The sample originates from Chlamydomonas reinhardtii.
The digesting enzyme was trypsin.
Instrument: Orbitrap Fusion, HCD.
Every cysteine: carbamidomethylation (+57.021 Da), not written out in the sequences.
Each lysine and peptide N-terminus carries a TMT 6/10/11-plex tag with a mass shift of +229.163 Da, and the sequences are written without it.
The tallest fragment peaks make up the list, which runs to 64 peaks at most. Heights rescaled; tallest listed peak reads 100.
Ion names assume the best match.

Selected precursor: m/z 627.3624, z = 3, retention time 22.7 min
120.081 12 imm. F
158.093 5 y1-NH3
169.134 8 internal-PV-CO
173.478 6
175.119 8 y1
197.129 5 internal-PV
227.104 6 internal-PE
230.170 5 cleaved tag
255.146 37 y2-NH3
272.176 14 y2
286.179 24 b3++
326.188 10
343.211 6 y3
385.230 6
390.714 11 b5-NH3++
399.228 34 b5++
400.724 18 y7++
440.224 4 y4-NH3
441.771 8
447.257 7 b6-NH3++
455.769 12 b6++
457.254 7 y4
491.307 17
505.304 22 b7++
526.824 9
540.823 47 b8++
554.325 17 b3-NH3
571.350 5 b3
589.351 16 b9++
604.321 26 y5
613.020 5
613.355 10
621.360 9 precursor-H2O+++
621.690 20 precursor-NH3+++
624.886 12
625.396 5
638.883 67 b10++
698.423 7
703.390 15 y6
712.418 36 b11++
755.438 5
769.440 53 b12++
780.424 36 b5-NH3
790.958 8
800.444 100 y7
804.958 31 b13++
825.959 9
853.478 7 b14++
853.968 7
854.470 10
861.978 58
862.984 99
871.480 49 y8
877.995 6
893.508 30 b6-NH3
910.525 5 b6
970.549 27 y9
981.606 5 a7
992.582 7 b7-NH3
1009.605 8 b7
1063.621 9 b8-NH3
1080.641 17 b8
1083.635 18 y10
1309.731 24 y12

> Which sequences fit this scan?
ANRPELVAPVFNAPR, probability 99%

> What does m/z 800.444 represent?
Peak m/z 800.444 -> y7: the last 7 residues (PVFNAPR), charge 1+.

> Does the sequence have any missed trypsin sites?
It has none.

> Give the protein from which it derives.
Polycystin cation channel PKD1/PKD2 domain-containing protein (CHLRE_17g715300v5, A0A2K3CPX6), residues 480 to 494; number of other genes with the same peptide: 1.